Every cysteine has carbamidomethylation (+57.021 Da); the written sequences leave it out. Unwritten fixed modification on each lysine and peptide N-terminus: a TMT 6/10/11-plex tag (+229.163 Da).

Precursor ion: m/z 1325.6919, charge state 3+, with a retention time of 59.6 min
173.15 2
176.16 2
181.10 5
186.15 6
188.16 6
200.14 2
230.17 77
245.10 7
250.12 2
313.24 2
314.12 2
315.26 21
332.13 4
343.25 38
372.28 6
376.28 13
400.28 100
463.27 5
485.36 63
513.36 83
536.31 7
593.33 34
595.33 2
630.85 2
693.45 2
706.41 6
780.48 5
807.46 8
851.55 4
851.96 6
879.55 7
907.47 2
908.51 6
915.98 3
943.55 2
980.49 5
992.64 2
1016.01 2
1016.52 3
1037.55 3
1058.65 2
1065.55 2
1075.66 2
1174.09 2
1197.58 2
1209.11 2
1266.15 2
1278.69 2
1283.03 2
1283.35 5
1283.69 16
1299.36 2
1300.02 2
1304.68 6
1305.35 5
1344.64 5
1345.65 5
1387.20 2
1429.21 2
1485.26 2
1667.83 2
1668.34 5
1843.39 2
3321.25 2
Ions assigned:
230.17,cleaved tag
245.10,internal PM[+15.9949]
314.12,internal PM[+15.9949]S-H2O
315.26,a1
332.13,internal PM[+15.9949]S
343.25,b1
372.28,a2
376.28,y1
400.28,b2
485.36,a3
513.36,b3
536.31,y2
593.33,y3
693.45,b5-CH4SO
706.41,y4
780.48,b6-CH4SO
807.46,y5
879.55,b7-CH4SO
907.47,y11-NH3²⁺
908.51,y6
915.98,y11²⁺
943.55,b7
980.49,y12²⁺
992.64,b8-CH4SO
1016.01,y13²⁺
1016.52,y13²⁺ M+1
1037.55,y7
1065.55,y14²⁺
1197.58,y8
1209.11,y17²⁺
1344.64,y9
1345.65,y9 M+1
Match: LGIPM[+15.9949]SVLM[+15.9949]GANIASEVAEEKFCETTIGCK
Estimated confidence: 99%
Alternative assignments: -
Modifications: oxidation on M5 and oxidation on M9
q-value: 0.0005
Protein match: Glycerol-3-phosphate dehydrogenase [NAD(+)], cytoplasmic (Gpd1, P13707)
Protein positions: 140-169
Taxon: Mus musculus
Precursor neutral mass: 3974.054 Da

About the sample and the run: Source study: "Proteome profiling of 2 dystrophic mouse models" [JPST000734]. Species of origin: Mus musculus. Sample details: strain: C57BL/6 background; material: tibialis anterior muscle; health: mixed: healthy and Duchenne muscular dystrophy models; multiplexed genotypes: wild type, mdx, mdx52 (3 mice each); fraction: IEF fraction 57. The protease here was trypsin. Instrument: Q Exactive; fragmentation: HCD.